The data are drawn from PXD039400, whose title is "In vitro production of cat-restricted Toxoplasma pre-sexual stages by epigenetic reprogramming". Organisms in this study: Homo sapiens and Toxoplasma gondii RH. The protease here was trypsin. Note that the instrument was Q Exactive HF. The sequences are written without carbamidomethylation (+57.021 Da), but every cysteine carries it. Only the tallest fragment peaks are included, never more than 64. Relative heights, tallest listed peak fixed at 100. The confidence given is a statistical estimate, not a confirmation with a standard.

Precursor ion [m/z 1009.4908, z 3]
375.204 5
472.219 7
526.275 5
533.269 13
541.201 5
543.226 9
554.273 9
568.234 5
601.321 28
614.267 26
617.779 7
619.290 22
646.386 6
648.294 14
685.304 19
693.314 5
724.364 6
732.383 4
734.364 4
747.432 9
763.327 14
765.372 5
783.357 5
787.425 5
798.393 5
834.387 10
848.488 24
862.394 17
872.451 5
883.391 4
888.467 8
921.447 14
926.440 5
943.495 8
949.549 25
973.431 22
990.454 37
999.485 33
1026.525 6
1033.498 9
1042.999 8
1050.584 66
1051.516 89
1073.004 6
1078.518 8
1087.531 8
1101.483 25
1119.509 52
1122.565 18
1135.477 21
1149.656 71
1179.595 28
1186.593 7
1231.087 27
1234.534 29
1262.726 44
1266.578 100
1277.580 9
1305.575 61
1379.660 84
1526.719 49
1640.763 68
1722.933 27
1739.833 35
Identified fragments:
601.321: y5+
787.425: y7+
888.467: y8+
1122.565: y10+
1179.595: y11+
921.447: y17++
1051.516: y19++
554.273: b6+
1042.999: y19-NH3++
1078.518: y20-NH3++
526.275: a6+
Peptide: AAGPAWWNAPYFGDTELGPHTSVPDELK (highly likely)
Modifications: none; Error: +8.6 ppm; Cleavages seen: 8 of 27; From protein: Uncharacterized protein (BN1205_062550, B9Q6Q4); Location: 588-615; Organism: Toxoplasma gondii